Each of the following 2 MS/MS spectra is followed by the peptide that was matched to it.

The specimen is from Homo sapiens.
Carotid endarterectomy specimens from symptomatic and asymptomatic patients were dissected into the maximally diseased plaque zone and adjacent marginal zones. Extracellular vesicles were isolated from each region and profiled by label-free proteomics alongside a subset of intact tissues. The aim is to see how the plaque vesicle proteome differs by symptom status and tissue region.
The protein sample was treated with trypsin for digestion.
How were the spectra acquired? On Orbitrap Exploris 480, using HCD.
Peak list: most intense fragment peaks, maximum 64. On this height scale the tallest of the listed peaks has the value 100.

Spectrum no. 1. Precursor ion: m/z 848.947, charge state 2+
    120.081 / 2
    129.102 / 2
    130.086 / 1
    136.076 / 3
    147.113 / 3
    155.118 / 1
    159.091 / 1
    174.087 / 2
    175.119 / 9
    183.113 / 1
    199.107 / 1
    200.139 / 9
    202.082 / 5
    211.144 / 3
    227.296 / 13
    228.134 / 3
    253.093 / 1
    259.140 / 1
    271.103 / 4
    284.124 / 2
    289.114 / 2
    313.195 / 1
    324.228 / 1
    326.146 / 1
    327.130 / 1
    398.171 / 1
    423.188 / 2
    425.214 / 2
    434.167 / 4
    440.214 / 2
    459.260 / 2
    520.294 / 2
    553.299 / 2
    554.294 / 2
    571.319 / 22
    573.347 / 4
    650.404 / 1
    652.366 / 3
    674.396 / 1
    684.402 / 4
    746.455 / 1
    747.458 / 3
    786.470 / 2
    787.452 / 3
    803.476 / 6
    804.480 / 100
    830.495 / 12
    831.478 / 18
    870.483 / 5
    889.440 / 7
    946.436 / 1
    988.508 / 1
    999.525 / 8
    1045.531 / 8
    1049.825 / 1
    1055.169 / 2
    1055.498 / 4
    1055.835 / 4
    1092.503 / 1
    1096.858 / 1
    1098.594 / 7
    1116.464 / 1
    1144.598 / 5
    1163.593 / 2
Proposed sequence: NDPLLVGVPASENPFK
Estimated probability: 90%
Elemental formula: C77H121N19O24
Share of listed intensity explained: 13%
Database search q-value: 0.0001
Taxon: Homo sapiens
Neutral mass: 1695.879 Da
Order not shown by the fragments: N1-P3, P9-F15
Fragment annotation:
    120.081 / 2 F immonium
    129.102 / 2 y1-18
    130.086 / 1 y1-17
    136.076 / 3 unknown
    147.113 / 3 y1
    155.118 / 1 unknown
    159.091 / 1 unknown
    174.087 / 2 unknown
    175.119 / 9 unknown
    183.113 / 1 unknown
    199.107 / 1 unknown
    200.139 / 9 unknown
    202.082 / 5 a2
    211.144 / 3 unknown
    227.296 / 13 unknown
    228.134 / 3 unknown
    253.093 / 1 unknown
    259.140 / 1 unknown
    271.103 / 4 unknown
    284.124 / 2 unknown
    289.114 / 2 unknown
    313.195 / 1 unknown
    324.228 / 1 unknown
    326.146 / 1 unknown
    327.130 / 1 b3
    398.171 / 1 unknown
    423.188 / 2 b4-17
    425.214 / 2 unknown
    434.167 / 4 unknown
    440.214 / 2 b4
    459.260 / 2 unknown
    520.294 / 2 unknown
    553.299 / 2 b5
    554.294 / 2 unknown
    571.319 / 22 unknown
    573.347 / 4 unknown
    650.404 / 1 unknown
    652.366 / 3 b6
    674.396 / 1 unknown
    684.402 / 4 unknown
    746.455 / 1 unknown
    747.458 / 3 unknown
    786.470 / 2 unknown
    787.452 / 3 unknown
    803.476 / 6 unknown
    804.480 / 100 unknown
    830.495 / 12 unknown
    831.478 / 18 unknown
    870.483 / 5 unknown
    889.440 / 7 y8
    946.436 / 1 unknown
    988.508 / 1 y9
    999.525 / 8 unknown
    1045.531 / 8 y10
    1049.825 / 1 unknown
    1055.169 / 2 unknown
    1055.498 / 4 unknown
    1055.835 / 4 unknown
    1092.503 / 1 unknown
    1096.858 / 1 unknown
    1098.594 / 7 unknown
    1116.464 / 1 unknown
    1144.598 / 5 y11
    1163.593 / 2 unknown
Probably co-isolated: NSSYFVEWIPNNVK (2+), giving b3 289.114, y5 571.319, y6 684.402, y7 870.483, y8 999.525, y9 1098.594

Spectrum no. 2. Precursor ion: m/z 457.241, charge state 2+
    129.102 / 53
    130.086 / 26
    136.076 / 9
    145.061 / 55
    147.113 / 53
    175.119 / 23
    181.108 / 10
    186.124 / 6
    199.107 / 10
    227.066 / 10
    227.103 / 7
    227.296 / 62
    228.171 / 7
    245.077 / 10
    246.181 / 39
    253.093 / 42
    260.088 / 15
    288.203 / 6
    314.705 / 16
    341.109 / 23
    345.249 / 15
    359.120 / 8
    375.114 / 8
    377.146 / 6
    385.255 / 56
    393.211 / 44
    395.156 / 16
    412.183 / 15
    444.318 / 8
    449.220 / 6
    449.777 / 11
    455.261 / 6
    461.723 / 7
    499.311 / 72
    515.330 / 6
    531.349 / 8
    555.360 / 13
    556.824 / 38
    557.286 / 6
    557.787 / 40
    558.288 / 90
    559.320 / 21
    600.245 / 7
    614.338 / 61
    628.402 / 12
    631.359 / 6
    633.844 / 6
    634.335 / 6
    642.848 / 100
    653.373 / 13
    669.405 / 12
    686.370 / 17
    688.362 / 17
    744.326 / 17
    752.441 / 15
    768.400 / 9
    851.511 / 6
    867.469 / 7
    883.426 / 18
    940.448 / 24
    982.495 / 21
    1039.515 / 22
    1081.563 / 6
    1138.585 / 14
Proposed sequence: EDNVAPLR
Estimated probability: 90%
Elemental formula: C38H64N12O14
Share of listed intensity explained: 12%
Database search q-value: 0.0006
Taxon: Homo sapiens
Neutral mass: 912.467 Da
Order not shown by the fragments: E1-D2, V4-A5
Fragment annotation:
    129.102 / 53 unknown
    130.086 / 26 unknown
    136.076 / 9 unknown
    145.061 / 55 unknown
    147.113 / 53 unknown
    175.119 / 23 y1
    181.108 / 10 unknown
    186.124 / 6 unknown
    199.107 / 10 unknown
    227.066 / 10 b2-18
    227.103 / 7 unknown
    227.296 / 62 unknown
    228.171 / 7 unknown
    245.077 / 10 b2
    246.181 / 39 unknown
    253.093 / 42 unknown
    260.088 / 15 unknown
    288.203 / 6 y2
    314.705 / 16 unknown
    341.109 / 23 b3-18
    345.249 / 15 unknown
    359.120 / 8 b3
    375.114 / 8 unknown
    377.146 / 6 unknown
    385.255 / 56 y3
    393.211 / 44 unknown
    395.156 / 16 unknown
    412.183 / 15 unknown
    444.318 / 8 unknown
    449.220 / 6 unknown
    449.777 / 11 unknown
    455.261 / 6 unknown
    461.723 / 7 unknown
    499.311 / 72 unknown
    515.330 / 6 unknown
    531.349 / 8 unknown
    555.360 / 13 y5
    556.824 / 38 unknown
    557.286 / 6 unknown
    557.787 / 40 unknown
    558.288 / 90 unknown
    559.320 / 21 unknown
    600.245 / 7 unknown
    614.338 / 61 unknown
    628.402 / 12 unknown
    631.359 / 6 unknown
    633.844 / 6 unknown
    634.335 / 6 unknown
    642.848 / 100 unknown
    653.373 / 13 unknown
    669.405 / 12 y6
    686.370 / 17 unknown
    688.362 / 17 unknown
    744.326 / 17 unknown
    752.441 / 15 unknown
    768.400 / 9 unknown
    851.511 / 6 unknown
    867.469 / 7 unknown
    883.426 / 18 unknown
    940.448 / 24 unknown
    982.495 / 21 unknown
    1039.515 / 22 unknown
    1081.563 / 6 unknown
    1138.585 / 14 unknown
Probably co-isolated: SGDDVRNPSVVVK (3+), giving b2 145.061, y1 147.113, y2 246.181, b3 260.088, y3 345.249, b4 375.114, y4 444.318, y5 531.349, y6 628.402, b7 744.326